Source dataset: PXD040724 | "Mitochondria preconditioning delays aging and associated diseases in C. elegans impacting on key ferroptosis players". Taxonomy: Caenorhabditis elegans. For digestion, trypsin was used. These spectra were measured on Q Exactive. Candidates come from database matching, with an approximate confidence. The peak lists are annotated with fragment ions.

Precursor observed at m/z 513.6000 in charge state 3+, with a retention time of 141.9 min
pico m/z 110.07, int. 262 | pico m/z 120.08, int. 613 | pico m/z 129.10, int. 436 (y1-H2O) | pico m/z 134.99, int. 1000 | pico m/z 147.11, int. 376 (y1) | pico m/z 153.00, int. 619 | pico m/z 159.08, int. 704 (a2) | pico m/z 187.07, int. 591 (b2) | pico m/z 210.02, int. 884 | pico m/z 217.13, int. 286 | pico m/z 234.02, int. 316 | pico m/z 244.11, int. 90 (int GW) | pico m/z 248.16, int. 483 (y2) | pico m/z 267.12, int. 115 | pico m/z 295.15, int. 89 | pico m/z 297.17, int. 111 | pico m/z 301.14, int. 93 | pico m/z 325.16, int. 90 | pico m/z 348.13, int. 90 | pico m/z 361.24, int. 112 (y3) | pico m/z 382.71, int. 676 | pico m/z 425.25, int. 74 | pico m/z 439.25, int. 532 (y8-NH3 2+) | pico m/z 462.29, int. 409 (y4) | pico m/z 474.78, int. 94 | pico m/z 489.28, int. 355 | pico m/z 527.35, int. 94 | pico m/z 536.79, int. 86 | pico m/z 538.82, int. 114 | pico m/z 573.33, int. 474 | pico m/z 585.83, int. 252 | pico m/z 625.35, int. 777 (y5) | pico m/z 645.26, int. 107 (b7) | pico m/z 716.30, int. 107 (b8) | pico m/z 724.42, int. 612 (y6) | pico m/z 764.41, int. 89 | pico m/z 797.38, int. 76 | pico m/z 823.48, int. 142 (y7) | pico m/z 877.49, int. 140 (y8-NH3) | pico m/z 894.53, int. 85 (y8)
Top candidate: DAASGWGAVVYTITK
Confidence in the match: 0.99
Elemental formula: C70H107N17O22; Calculated mass: 1537.7777 Da; Bonds covered: 9 of 14; Protein match: Proteasome subunit beta type-3 (pbs-3, Q23237); Location: 177-191; Organism: Caenorhabditis elegans; Neutral mass: 1537.778 Da